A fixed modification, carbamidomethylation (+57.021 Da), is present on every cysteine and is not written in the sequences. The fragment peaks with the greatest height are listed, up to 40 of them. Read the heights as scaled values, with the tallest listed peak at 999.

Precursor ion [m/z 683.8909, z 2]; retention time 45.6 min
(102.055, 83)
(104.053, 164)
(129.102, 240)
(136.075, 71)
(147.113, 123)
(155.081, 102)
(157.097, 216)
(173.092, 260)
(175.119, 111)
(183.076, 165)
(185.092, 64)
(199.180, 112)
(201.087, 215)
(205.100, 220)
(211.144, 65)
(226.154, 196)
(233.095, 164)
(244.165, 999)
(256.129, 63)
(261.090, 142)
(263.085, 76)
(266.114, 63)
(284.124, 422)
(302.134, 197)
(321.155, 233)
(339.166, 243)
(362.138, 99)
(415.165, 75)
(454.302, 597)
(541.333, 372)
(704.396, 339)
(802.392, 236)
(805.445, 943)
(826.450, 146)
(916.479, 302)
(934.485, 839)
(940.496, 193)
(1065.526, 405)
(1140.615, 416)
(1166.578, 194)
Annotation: 175.119 -> y1 +R, 826.450 -> y8, 940.496 -> y9 +N, 1140.615 -> y11 +SL, 541.333 -> b5, 199.180 -> a2
Assignment: LISLNGSHSIIGR
Assignment confidence: 90%
PTMs: none | Chemical formula: C59H103N19O18 | Theoretical neutral mass: 1365.7728 Da | Mass error: -4.1 ppm | Share of listed intensity explained: 13% | Bonds covered: 4 of 12 | Order taken from the database: S3-L4, G6-G12
Likely interfering peptide: EATMETYSPLPK (2+), giving 147.113 -> y1, 201.087 -> b2, 244.165 -> y2, 302.134 -> b3, 454.302 -> y4, 704.396 -> y6, 805.445 -> y7, 934.485 -> y8, 1065.526 -> y9, 1166.578 -> y10

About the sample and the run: Taxonomy: Schistosoma mansoni. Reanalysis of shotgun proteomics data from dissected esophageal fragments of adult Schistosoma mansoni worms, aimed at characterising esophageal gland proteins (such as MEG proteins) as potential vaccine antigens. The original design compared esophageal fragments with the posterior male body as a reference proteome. Sample conditions: material: esophageal fragment of adult worm; time: adult, 45 days after mouse infection. Protein cleavage by trypsin. Spectra from Q Exactive HF.